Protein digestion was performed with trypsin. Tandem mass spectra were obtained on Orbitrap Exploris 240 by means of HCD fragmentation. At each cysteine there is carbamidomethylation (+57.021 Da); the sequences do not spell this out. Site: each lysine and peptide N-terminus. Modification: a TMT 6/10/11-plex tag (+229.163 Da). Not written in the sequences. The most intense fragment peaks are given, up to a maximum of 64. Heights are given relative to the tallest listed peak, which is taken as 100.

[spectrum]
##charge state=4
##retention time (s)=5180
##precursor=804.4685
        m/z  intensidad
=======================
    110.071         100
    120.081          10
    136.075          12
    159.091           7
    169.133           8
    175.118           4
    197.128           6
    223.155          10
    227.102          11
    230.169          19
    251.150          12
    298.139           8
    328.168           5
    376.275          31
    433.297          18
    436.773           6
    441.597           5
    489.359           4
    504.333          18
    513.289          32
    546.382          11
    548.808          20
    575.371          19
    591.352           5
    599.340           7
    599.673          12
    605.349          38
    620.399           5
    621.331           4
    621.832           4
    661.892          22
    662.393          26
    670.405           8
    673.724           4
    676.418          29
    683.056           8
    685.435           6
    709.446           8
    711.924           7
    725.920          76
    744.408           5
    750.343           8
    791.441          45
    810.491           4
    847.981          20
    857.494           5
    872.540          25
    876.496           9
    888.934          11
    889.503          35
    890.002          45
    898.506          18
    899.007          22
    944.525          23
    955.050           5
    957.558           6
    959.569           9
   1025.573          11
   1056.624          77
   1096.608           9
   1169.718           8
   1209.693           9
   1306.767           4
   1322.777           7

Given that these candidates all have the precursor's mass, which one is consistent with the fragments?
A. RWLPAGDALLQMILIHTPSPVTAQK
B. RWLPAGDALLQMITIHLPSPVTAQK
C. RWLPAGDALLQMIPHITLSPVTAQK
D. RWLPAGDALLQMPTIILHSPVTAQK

It's B: RWLPAGDALLQMITIHLPSPVTAQK. Count the b and y ions that match: 20 for A, 24 for B, 19 for C and 19 for D.

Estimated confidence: 99%
Identified fragments: 110.071 imm H, 1056.624 y8, 725.920 b11^2, 890.002 b14-NH3^2, 791.441 b12^2, 605.349 b9^2, 889.503 b14-H2O^2, 513.289 b7^2, 376.275 y1, 676.418 y4, 662.393 b10^2 iso1, 872.540 y6, 661.892 b10^2, 899.007 b14^2 iso1, 847.981 b13^2, 548.808 b8^2, 575.371 y3, 230.169 whole tag, 504.333 y2, 898.506 b14^2, 251.150 IH internal, 1025.573 b7, 223.155 IH-CO internal, 1209.693 b9, 959.569 y7, 1096.608 b8, 169.133 PV-CO internal, 1169.718 y9, 1322.777 b10, 159.091 imm W, 436.773 y6^2, 685.435 b3, 197.128 PV internal, 955.050 b15^2, 1306.767 y10
Probably mixed in: LQSGELSPEAVLFTYLGK/3 at m/z 804.13, with 433.297 y2, 546.382 y3, 709.446 y4, 744.408 b5, 810.491 y5, 857.494 b6, 944.525 b7, 957.558 y6